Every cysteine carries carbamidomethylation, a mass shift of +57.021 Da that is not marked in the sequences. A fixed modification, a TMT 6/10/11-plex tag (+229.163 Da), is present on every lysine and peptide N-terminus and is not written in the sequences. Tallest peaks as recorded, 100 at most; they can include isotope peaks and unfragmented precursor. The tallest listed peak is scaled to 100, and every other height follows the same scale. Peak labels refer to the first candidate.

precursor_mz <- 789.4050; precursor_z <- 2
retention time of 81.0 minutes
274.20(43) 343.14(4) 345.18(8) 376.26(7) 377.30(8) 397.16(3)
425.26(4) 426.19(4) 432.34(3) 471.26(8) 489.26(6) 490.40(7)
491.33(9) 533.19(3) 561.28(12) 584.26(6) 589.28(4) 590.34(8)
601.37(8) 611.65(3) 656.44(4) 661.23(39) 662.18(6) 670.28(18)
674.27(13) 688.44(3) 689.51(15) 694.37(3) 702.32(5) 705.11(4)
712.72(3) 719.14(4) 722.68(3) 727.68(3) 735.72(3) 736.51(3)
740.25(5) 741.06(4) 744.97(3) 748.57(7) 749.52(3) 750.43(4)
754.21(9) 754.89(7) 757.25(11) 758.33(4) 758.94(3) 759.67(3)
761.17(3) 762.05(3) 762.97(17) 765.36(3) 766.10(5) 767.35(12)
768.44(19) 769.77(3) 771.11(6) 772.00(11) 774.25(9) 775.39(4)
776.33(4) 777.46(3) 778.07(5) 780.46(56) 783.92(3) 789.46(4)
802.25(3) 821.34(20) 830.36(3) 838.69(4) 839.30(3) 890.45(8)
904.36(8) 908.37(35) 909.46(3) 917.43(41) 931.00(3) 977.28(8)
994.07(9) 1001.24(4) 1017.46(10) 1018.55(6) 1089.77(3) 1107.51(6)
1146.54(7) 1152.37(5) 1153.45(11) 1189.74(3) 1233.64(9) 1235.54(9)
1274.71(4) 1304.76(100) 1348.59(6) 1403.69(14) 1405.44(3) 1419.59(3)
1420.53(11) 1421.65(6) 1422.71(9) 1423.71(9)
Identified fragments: 274.20 = y2, 670.28 = y6, 757.25 = y7, 904.36 = y8, 1017.46 = y9, 1146.54 = y10, 1233.64 = y11, 345.18 = b1, 561.28 = b3, 674.27 = b4, 821.34 = b5, 908.37 = b6, 1403.69 = b11, 740.25 = y7-NH3, 890.45 = b6-H2O, 533.19 = a3, 780.46 = prec-H2O++, 758.33 = y7 iso1, 909.46 = b6 iso1, 1018.55 = y9 iso1
Suggested sequence: DSELFSPPSDVR
Confidence in the match: very strong
Modified residues: only the fixed ones; Theoretical neutral mass: 1576.7936 Da; Error: +1.2 ppm; Intensity explained: 32%; Backbone bonds with an ion: 8 of 11; Protein match: tRNA (guanine(37)-N(1))-methyltransferase (Trmt5, Q9D0C4); Measured neutral mass: 1576.795 Da; Stretches of unproven order: P7-D10

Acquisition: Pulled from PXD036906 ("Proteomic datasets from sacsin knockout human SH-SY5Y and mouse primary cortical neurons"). The sample is from Mus musculus. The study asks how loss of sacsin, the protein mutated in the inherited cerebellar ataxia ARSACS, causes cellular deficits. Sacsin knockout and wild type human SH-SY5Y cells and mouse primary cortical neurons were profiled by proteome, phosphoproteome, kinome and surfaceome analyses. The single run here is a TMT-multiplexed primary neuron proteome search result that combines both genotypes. Proteolysis was carried out with trypsin. These are CID spectra. Fragment tolerance: 0.5 m/z.